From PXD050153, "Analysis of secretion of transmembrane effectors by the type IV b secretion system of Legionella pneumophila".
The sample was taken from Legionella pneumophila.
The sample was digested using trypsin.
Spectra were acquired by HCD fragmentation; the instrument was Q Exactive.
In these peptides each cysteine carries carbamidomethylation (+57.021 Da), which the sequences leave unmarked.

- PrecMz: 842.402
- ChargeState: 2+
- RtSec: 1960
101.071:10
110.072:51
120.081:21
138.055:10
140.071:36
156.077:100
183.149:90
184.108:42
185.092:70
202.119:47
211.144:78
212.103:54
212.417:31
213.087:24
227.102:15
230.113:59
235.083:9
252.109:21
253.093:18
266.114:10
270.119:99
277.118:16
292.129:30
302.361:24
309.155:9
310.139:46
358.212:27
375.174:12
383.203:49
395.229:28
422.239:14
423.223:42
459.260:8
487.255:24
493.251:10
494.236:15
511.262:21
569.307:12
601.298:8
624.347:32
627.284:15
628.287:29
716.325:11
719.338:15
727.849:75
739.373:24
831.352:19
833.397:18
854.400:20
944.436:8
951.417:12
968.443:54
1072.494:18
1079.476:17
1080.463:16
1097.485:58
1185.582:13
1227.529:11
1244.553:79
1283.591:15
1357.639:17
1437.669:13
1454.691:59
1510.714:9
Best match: QTPLFENDDLQINH
Match confidence: confident
PTMs: none | Elemental formula: C73H110N20O26 | Monoisotopic mass: 1682.7900 Da | Share of listed intensity explained: 78% | Backbone bonds with an ion: 12 of 13 | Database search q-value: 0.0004 | Order taken from the database: Q1-T2
Fragment matches: 101.071 a1, 110.072 Imm-H, 120.081 Imm-F, 156.077 y1, 183.149 int. PL-CO, 202.119 a2, 211.144 int. PL, 212.103 b2-H2O, 213.087 b2-NH3, 230.113 b2, 252.109 y2-H2O, 253.093 y2-NH3, 270.119 y2, 277.118 int. FE, 309.155 b3-H2O, 310.139 b3-NH3, 358.212 int. PLF, 383.203 y3, 422.239 b4-H2O, 423.223 b4-NH3, 459.260 int. TPLF, 487.255 int. PLFE, 493.251 y4-H2O, 494.236 y4-NH3, 511.262 y4, 569.307 b5-H2O, 601.298 int. PLFEN, 624.347 y5, 716.325 int. PLFEND, 719.338 y12-NH3²⁺, 727.849 y12²⁺, 739.373 y6, 833.397 prec-H2O²⁺, 854.400 y7, 951.417 y8-NH3, 968.443 y8, 1079.476 y9-H2O, 1080.463 y9-NH3, 1097.485 y9, 1227.529 y10-NH3, 1244.553 y10, 1283.591 b11-H2O, 1357.639 y11, 1437.669 y12-NH3, 1454.691 y12, 1510.714 b13-H2O